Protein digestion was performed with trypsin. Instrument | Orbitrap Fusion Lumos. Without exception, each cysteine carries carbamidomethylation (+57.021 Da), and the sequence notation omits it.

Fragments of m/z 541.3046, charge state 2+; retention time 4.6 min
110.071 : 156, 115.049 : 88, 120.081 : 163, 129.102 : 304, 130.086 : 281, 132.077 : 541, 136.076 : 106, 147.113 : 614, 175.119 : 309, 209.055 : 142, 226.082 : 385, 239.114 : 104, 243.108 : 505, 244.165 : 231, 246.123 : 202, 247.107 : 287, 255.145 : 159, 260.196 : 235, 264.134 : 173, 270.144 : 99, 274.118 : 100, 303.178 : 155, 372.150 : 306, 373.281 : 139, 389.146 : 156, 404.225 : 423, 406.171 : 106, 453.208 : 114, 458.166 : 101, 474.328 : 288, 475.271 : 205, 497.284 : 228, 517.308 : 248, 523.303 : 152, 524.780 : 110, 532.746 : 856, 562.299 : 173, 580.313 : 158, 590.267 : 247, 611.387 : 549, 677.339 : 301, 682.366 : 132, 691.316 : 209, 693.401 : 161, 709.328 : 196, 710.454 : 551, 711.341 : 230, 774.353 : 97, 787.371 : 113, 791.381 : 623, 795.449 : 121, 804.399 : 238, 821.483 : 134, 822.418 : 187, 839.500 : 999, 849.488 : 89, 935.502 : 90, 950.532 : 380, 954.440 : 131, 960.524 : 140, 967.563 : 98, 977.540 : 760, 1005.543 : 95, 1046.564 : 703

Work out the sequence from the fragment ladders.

The precursor appears at m/z 541.3046 with charge 2+; its neutral mass is 1080.595 Da.

y ions in order from the C-terminus, measured from water plus a proton (19.018):
y1 147.113: +128.095 = K
y2 260.196: +113.083 = L/I
y3 373.281: +113.085 = L/I
y4 474.328: +101.047 = T
y5 611.387: +137.059 = H
y6 710.454: +99.067 = V
y7 839.500: +129.046 = E
y8 967.563: +128.063 = Q
The last y ion falls 114.04 short of MH+, which corresponds to N

b fragments, read from the N-terminus, starting with one proton (1.007):
b2 243.108: +242.101 = a gap consistent with N + Q
b3 372.150: +129.042 = E
b 709.328: +337.178 = a gap, not read here
b 822.418: +113.090 = L/I
b 935.502: +113.084 = L/I
From the last b ion to the whole peptide (MH+ - H2O): 128.09 = K

Matched peptide: NQEVHTLIK. Calculated mass: 1080.593 Da. The mass differences alone cannot distinguish L from I.

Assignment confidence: 99%
Peak labels: 110.07 immonium H | 129.10 y1-H2O | 130.09 y1-NH3 | 147.11 y1 | 226.08 b2-NH3 | 239.11 int. HT | 243.11 b2 | 260.20 y2 | 372.15 b3 | 373.28 y3 | 453.21 b4-H2O | 474.33 y4 | 475.27 y8-H2O²⁺ | 590.27 b5-H2O | 611.39 y5 | 691.32 b6-H2O | 709.33 b6 | 710.45 y6 | 804.40 b7-H2O | 821.48 y7-H2O | 822.42 b7 | 839.50 y7 | 935.50 b8 | 950.53 y8-NH3 | 967.56 y8